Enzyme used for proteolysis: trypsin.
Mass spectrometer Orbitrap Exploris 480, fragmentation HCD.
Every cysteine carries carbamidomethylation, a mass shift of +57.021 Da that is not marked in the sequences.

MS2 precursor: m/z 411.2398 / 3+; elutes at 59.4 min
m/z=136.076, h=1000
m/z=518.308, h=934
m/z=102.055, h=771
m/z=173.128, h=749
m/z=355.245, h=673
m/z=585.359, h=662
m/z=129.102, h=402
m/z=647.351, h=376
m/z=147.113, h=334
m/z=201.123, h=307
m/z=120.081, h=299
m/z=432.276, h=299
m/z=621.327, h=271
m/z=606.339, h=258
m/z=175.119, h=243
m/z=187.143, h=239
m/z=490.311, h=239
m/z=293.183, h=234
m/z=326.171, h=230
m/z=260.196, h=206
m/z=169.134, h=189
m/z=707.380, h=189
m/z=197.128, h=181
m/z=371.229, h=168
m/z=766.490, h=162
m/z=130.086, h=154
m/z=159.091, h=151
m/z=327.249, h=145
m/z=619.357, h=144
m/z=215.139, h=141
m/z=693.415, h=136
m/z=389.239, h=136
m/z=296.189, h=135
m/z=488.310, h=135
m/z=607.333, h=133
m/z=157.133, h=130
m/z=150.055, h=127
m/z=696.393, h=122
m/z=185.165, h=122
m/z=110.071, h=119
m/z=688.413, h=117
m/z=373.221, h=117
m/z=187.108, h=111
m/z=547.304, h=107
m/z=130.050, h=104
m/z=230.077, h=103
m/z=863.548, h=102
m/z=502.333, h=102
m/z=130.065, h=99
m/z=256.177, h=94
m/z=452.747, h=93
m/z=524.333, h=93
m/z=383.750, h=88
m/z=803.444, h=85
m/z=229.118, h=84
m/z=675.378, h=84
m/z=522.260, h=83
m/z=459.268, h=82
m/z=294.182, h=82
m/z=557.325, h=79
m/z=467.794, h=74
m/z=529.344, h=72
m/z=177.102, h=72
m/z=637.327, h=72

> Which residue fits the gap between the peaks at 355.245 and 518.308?
Difference 163.063, in line with tyrosine (Y) (residue mass 163.063).

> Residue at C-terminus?
That is lysine (K).

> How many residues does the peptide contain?
Peptide length = 10 residues.

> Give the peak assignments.
m/z 147.113: y1 +K
m/z 260.196: y2 +L
m/z 389.239: y3 +E
m/z 488.310: y4 +V
m/z 585.359: y5 +P
m/z 293.183: y5^2
m/z 256.177: b2 +RV
m/z 355.245: b3 +V
m/z 518.308: b4 +Y
m/z 647.351: b5 +E
m/z 129.102: y1-H2O
m/z 130.086: y1-NH3
m/z 371.229: y3-H2O
m/z 696.393: y6-H2O
m/z 120.081: b2-NH3^2
m/z 327.249: a3
m/z 490.311: a4
m/z 619.357: a5
m/z 169.134: internal-PV-CO
m/z 197.128: internal-PV
m/z 201.123: internal-VE-CO
m/z 229.118: internal-VE
m/z 326.171: internal-EPV
m/z 102.055: Imm-E
m/z 136.076: Imm-Y

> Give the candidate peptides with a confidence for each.
RVVYEPVELK
Reliability: 99%

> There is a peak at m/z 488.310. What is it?
The m/z 488.310 peak is y4, meaning the last 4 residues (VELK), charge 1+.

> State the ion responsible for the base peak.
mz=136.076; ion=Imm-Y; description=the immonium ion of tyrosine

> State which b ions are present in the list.
b2, b3, b4 and b5.